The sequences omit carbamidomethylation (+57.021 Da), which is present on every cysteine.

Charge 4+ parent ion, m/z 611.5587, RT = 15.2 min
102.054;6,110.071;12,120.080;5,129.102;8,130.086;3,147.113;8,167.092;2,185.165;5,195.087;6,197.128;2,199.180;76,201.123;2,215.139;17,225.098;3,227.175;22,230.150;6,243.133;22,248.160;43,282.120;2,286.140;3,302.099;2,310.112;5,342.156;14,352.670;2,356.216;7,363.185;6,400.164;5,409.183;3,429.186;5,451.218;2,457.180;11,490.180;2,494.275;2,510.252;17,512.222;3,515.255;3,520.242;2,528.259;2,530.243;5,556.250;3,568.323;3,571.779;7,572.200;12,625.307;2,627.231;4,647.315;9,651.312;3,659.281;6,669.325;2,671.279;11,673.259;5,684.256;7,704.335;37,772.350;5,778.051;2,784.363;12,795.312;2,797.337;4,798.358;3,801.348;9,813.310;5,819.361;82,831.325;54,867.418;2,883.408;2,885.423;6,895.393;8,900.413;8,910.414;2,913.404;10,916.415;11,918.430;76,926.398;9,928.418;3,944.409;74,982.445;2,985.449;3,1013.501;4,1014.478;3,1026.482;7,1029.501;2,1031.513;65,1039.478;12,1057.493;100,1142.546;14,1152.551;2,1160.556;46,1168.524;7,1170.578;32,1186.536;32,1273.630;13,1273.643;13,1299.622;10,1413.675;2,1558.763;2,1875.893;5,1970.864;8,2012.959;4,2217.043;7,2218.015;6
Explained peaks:
147.113 → y1
248.160 → y2
363.185 → y3
510.252 → y4
647.315 → y5
704.335 → y6
352.670 → y6++
819.361 → y7
918.430 → y8
1031.513 → y9
1160.556 → y10
1273.643 → y11
1558.763 → y14
1875.893 → y17
2012.959 → y18
2217.043 → y20
227.175 → b2
568.323 → b5
1057.493 → b10
1170.578 → b11
129.102 → y1-H2O
130.086 → y1-NH3
230.150 → y2-H2O
801.348 → y7-H2O
900.413 → y8-H2O
1013.501 → y9-H2O
1014.478 → y9-NH3
1142.546 → y10-H2O
571.779 → y10-H2O++
1026.482 → y19-H2O++
1039.478 → b10-H2O
520.242 → b10-H2O++
199.180 → a2
1029.501 → a10
167.092 → GH-CO internal
195.087 → GH internal
215.139 → LE-CO internal
225.098 → HS internal
243.133 → LE internal
282.120 → GHS internal
286.140 → GDI internal
302.099 → EGD internal
310.112 → DGH internal
342.156 → FGH internal
356.216 → ILE internal
400.164 → HFD internal
409.183 → VDGH internal
429.186 → FGHS internal
457.180 → DGHF internal
102.054 → imm(E)
110.071 → imm(H)
120.080 → imm(F)
Likeliest peptide: LLFGHSTEGDILELVDGHFDTK
ID confidence: 99%
Mass error: -0.4 ppm
Explained intensity: 69%
Backbone bonds with an ion: 16 of 21
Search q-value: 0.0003
Measured neutral mass: 2442.206 Da

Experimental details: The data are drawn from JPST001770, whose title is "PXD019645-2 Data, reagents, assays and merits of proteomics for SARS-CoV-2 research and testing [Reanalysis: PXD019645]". The proteins were cleaved with trypsin. Instrument = Orbitrap Fusion Lumos.